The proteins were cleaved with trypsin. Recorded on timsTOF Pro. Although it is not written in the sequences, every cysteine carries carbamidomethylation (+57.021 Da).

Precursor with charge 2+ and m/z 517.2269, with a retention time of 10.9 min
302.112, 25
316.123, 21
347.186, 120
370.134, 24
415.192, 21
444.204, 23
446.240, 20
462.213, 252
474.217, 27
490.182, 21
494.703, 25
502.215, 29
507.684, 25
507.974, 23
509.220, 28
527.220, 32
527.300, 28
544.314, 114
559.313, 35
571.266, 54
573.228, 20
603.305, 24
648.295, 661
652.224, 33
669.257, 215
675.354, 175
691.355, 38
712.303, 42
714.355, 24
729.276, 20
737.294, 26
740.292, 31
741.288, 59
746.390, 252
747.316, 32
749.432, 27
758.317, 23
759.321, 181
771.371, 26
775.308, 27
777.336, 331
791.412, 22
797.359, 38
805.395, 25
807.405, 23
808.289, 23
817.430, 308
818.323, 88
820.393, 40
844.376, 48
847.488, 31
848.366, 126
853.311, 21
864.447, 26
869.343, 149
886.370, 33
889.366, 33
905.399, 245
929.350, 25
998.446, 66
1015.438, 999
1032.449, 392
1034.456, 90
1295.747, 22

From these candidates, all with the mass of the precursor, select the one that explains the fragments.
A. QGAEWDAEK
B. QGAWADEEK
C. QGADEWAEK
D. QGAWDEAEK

The answer is A. b and y ions matched in the spectrum: 7 for A, 4 for B, 5 for C and 5 for D.

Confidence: confident
Explained peaks:
y3	347.19
y4-H2O	444.20
y4	462.21
y5	648.30
b6-H2O	669.26
b7-H2O	740.29
b7-NH3	741.29
b7	758.32
y6-H2O	759.32
y6	777.34
y7	848.37
b8-H2O	869.34
y8	905.40